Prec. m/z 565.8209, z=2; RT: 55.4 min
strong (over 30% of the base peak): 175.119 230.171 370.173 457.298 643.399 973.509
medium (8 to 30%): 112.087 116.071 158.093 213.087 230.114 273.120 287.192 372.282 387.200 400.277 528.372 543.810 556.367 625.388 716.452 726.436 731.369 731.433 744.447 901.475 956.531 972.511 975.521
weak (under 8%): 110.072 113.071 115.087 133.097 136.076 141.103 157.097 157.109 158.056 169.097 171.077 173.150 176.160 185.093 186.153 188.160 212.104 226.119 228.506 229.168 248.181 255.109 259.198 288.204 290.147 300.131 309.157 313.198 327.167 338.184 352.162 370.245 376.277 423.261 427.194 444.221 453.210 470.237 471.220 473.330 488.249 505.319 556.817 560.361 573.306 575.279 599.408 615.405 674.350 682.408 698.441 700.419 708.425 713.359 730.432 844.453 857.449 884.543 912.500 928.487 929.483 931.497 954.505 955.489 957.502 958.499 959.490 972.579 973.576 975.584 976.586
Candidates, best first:
* (+229.16)-GLGVSTPDR (confident)
Mods: a TMT 6/10/11-plex tag on the N-terminus | Precursor error: -1.9 ppm | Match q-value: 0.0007 | Source protein: Branched-chain-amino-acid aminotransferase, cytosolic (BAT2, P47176) | Location: 153-161 | Species: Saccharomyces cerevisiae | Cleavage: one end was not made by the enzyme
Ions assigned: y1 175.119 | y2 290.147 | y3 387.200 | y4 488.249 | y5 575.279 | y6 674.350 | y7 731.369 | y8 844.453 | b1 287.192 | b2 400.277 | b3 457.298 | b4 556.367 | b5 643.399 | b6 744.447 | b8 956.531 | y1-H2O 157.109 | y1-NH3 158.093 | y2-NH3 273.120 | y3-NH3 370.173 | y4-H2O 470.237 | y4-NH3 471.220 | y7-H2O 713.359 | b5-H2O 625.388 | b6-H2O 726.436 | a1 259.198 | a2 372.282 | a4 528.372 | a5 615.405 | a6 716.452 | parent-H2O^2 556.817 | GV internal 157.097 | PD-CO internal 185.093 | PD internal 213.087 | R-NH3 immonium 112.087 | tag ion 230.171

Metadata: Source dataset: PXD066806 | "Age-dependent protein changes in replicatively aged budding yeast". The sample was taken from Saccharomyces cerevisiae. Sample conditions: strain: BY4743 (diploid); material: isolated nuclei. Peptides were produced with trypsin as the protease. Spectra from Q Exactive.